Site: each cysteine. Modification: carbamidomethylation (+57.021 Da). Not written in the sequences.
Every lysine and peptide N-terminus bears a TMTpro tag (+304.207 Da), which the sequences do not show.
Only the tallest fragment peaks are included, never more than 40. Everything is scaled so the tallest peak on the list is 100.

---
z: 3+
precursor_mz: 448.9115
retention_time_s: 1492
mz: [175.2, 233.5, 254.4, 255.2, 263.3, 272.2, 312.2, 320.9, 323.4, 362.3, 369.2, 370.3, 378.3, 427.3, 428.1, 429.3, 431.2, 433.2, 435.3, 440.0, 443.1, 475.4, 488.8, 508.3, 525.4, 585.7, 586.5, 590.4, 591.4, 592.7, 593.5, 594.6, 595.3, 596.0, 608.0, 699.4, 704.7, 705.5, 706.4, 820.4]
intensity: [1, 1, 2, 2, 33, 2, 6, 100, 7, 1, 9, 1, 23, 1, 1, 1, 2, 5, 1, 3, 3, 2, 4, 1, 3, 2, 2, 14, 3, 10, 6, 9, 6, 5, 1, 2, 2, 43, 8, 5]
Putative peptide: GLDDDRPPR
Certainty: 0.99
Mods: only the fixed ones; Formula: C50[13C]7H94N16[15N]2O19; Calculated mass: 1343.7118 Da; Bonds covered: 8 of 8; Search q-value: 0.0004; Measured neutral mass: 1343.713 Da; Order taken from the database: none
Ions assigned:
175.2 y1
255.2 y2-NH3
263.3 y4 2+
272.2 y2
320.9 y5 2+
362.3 b1
369.2 y3
370.3 y3 13C
378.3 y6 2+
475.4 b2
488.8 b6 2+
525.4 y4
590.4 b3
591.4 b3 13C
705.5 b4
706.4 b4 13C
820.4 b5

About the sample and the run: Sample from Rattus norvegicus. Conditions of this sample: material: neurointermediate lobe of pituitary; strain: Sprague Dawley; fraction: 10. The digest was prepared with trypsin. Precursors were fragmented using CID; instrument: Orbitrap Fusion Lumos. Fragment tolerance: 0.5 m/z.